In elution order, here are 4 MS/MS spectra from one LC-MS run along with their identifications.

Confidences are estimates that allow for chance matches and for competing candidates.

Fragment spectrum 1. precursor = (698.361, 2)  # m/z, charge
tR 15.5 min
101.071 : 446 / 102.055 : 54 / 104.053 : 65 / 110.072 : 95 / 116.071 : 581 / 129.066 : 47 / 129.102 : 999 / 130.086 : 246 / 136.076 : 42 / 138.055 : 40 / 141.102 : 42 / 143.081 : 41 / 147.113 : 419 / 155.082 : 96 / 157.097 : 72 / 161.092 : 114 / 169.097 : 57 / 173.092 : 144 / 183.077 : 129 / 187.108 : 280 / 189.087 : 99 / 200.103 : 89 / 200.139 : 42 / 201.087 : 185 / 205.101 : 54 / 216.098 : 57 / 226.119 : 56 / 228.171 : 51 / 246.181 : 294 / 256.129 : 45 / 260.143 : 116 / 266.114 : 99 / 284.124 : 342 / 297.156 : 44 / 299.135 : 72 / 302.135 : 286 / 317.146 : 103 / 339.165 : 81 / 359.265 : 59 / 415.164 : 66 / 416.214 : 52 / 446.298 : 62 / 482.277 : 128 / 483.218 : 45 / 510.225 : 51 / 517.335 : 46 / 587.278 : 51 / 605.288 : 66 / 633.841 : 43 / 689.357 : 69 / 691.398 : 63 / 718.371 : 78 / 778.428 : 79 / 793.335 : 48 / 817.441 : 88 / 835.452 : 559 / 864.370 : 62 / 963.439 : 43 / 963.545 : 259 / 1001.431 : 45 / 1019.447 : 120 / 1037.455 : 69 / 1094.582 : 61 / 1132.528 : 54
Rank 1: EATMKGSSSASIVK
ID confidence: 0.99
Peak labels:
* 147.113 = y1
* 246.181 = y2
* 359.265 = y3
* 446.298 = y4
* 517.335 = y5
* 691.398 = y7
* 778.428 = y8
* 835.452 = y9
* 963.545 = y10
* 482.277 = y10²⁺
* 1094.582 = y11
* 633.841 = y13²⁺
* 201.087 = b2
* 302.135 = b3
* 1037.455 = b11
* 129.102 = y1-H2O
* 130.086 = y1-NH3
* 228.171 = y2-H2O
* 817.441 = y9-H2O
* 183.077 = b2-H2O
* 284.124 = b3-H2O
* 415.164 = b4-H2O
* 1019.447 = b11-H2O
* 510.225 = b11-H2O²⁺
* 1132.528 = b12-H2O
* 102.055 = a1
* 173.092 = a2
* 689.357 = prec-H2O²⁺
* 260.143 = int. MK
* 104.053 = imm(M)

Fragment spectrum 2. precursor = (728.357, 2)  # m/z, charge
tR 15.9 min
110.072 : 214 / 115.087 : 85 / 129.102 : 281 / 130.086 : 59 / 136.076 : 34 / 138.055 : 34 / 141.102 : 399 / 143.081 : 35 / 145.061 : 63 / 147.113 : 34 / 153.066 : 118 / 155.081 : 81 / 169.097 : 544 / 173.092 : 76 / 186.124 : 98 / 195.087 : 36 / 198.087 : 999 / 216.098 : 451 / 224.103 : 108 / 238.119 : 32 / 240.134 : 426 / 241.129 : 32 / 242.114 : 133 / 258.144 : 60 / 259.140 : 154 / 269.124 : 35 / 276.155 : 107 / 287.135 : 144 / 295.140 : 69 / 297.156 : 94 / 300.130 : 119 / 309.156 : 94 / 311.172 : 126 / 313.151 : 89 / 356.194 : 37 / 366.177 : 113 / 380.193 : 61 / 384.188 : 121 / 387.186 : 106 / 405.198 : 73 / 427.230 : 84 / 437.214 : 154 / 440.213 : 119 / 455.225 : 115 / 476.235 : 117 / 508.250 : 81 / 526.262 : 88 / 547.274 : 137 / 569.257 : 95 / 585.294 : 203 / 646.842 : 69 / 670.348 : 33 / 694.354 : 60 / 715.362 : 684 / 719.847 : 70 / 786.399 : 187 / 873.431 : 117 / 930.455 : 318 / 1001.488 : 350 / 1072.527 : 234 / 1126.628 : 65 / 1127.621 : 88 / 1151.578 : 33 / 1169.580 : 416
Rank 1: GSAAPAAGSAPAAAEEK
ID confidence: 0.99
Peak labels:
* 147.113 = y1
* 276.155 = y2
* 405.198 = y3
* 476.235 = y4
* 547.274 = y5
* 715.362 = y7
* 786.399 = y8
* 873.431 = y9
* 437.214 = y9²⁺
* 930.455 = y10
* 1001.488 = y11
* 1072.527 = y12
* 1169.580 = y13
* 585.294 = y13²⁺
* 145.061 = b2
* 216.098 = b3
* 287.135 = b4
* 384.188 = b5
* 455.225 = b6
* 526.262 = b7
* 129.102 = y1-H2O
* 130.086 = y1-NH3
* 258.144 = y2-H2O
* 387.186 = y3-H2O
* 1151.578 = y13-H2O
* 198.087 = b3-H2O
* 269.124 = b4-H2O
* 366.177 = b5-H2O
* 508.250 = b7-H2O
* 259.140 = a4
* 356.194 = a5
* 427.230 = a6
* 719.847 = prec-NH3²⁺
* 115.087 = int. AA-CO
* 141.102 = int. AP-CO
* 143.081 = int. AA
* 169.097 = int. AP
* 240.134 = int. AAP
* 297.156 = int. PAAG
* 311.172 = int. AAPA
* 313.151 = int. GSAP
* 440.213 = int. PAAAE
* 569.257 = int. PAAAEE

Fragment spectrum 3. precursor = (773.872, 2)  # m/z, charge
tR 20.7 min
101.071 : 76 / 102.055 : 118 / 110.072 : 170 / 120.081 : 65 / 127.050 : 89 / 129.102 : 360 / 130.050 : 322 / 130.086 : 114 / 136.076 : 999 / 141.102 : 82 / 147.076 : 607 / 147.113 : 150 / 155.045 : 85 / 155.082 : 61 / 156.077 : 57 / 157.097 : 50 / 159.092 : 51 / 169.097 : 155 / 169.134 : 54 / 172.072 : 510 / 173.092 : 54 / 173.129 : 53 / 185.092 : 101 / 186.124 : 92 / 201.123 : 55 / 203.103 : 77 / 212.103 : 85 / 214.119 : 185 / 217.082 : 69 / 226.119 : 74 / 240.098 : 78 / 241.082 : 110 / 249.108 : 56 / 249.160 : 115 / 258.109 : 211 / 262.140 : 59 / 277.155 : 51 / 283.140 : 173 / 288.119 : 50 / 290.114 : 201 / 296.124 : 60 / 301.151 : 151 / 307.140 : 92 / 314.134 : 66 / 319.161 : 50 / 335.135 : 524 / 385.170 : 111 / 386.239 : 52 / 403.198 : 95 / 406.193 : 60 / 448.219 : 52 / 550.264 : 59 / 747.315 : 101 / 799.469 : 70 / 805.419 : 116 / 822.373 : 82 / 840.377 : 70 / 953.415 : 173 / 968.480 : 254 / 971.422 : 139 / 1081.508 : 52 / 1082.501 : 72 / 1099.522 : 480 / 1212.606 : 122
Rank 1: GNYIMYARATSGDK
ID confidence: 0.99
Peak labels:
* 147.113 = y1
* 262.140 = y2
* 319.161 = y3
* 406.193 = y4
* 805.419 = y8
* 968.480 = y9
* 1099.522 = y10
* 550.264 = y10²⁺
* 1212.606 = y11
* 172.072 = b2
* 335.135 = b3
* 448.219 = b4
* 129.102 = y1-H2O
* 130.086 = y1-NH3
* 301.151 = y3-H2O
* 1081.508 = y10-H2O
* 1082.501 = y10-NH3
* 155.045 = b2-NH3
* 307.140 = a3
* 155.082 = int. AT-H2O
* 173.092 = int. AT
* 249.160 = int. YI-CO
* 277.155 = int. YI
* 136.076 = imm(Y)

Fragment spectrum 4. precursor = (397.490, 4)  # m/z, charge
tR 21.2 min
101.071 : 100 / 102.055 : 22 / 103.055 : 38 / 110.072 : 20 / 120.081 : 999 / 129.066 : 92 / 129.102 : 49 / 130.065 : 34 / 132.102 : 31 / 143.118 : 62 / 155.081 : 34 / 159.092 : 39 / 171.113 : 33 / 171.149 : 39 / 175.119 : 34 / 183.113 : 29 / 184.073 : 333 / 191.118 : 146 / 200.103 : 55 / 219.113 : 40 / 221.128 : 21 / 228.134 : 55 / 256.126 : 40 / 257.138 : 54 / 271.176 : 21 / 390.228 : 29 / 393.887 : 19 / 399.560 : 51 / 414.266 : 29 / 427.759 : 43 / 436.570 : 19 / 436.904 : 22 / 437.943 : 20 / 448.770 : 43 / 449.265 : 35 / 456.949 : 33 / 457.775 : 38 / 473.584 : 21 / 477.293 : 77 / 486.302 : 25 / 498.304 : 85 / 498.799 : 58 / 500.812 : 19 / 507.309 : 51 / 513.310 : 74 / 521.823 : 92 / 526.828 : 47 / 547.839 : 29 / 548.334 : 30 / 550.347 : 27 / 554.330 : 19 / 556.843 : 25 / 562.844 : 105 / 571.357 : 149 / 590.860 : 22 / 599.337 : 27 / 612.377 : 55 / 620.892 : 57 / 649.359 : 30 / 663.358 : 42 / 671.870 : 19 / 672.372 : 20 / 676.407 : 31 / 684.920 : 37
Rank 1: FAGAVVAAVRWRRK
ID confidence: 0.90
Peak labels:
* 486.302 = y7²⁺
* 521.823 = y8²⁺
* 571.357 = y9²⁺
* 620.892 = y10²⁺
* 414.266 = y10³⁺
* 437.943 = y11³⁺
* 684.920 = y12²⁺
* 456.949 = y12³⁺
* 219.113 = b2
* 129.102 = y1-H2O
* 513.310 = y8-NH3²⁺
* 562.844 = y9-NH3²⁺
* 612.377 = y10-NH3²⁺
* 676.407 = y12-NH3²⁺
* 191.118 = a2
* 101.071 = int. AG-CO
* 129.066 = int. AG
* 143.118 = int. AV-CO
* 171.113 = int. AV
* 200.103 = int. AGA
* 228.134 = int. GAV
* 120.081 = imm(F)
* 159.092 = imm(W)

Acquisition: The sample analysed here came from Homo sapiens. The fragmentation method was HCD.